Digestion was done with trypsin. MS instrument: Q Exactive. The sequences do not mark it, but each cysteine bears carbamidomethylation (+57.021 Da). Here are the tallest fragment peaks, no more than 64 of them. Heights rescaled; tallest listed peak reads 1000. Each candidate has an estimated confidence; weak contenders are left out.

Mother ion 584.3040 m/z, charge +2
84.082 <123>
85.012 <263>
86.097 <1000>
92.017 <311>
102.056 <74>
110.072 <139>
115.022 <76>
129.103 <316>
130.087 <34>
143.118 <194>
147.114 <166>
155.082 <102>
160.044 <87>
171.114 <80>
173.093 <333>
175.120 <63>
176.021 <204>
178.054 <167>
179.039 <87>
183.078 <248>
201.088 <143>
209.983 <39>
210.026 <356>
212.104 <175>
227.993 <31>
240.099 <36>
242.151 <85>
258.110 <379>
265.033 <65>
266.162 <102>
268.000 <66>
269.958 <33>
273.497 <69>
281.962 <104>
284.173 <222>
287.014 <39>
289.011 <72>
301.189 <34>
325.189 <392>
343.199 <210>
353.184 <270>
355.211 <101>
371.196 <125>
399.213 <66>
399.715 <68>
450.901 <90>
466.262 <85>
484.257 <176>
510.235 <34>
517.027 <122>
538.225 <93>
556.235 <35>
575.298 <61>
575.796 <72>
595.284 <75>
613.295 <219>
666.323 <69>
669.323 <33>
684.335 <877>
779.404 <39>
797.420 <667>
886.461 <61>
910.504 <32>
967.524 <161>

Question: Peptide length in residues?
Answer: It contains 11 residues.

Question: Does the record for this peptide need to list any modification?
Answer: No modification to report.

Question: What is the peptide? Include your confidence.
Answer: EAGLLAEEAHK
Confidence in the match: confident, 99%

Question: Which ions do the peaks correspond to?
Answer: {"imm(K-NH3)": 84.08, "imm(L/I)": 86.10, "a1": 102.06, "imm(H)": 110.07, "y1-H2O": 129.10, "y1-NH3": 130.09, "int(GL-CO)": 143.12, "y1": 147.11, "int(GL)": 171.11, "a2": 173.09, "b2-H2O": 183.08, "b2": 201.09, "b3-H2O": 240.10, "int(AGL)": 242.15, "b3": 258.11, "y2-H2O": 266.16, "y2": 284.17, "a4": 343.20, "b4-H2O": 353.18, "y3": 355.21, "b4": 371.20, "y7^2": 399.21, "y7^2 iso1": 399.72, "y4": 484.26, "precursor-H2O^2": 575.30, "precursor-NH3^2": 575.80, "y5-H2O": 595.28, "y5": 613.30, "y6-H2O": 666.32, "y6": 684.34, "y7-H2O": 779.40, "y7": 797.42, "y8": 910.50, "y9": 967.52}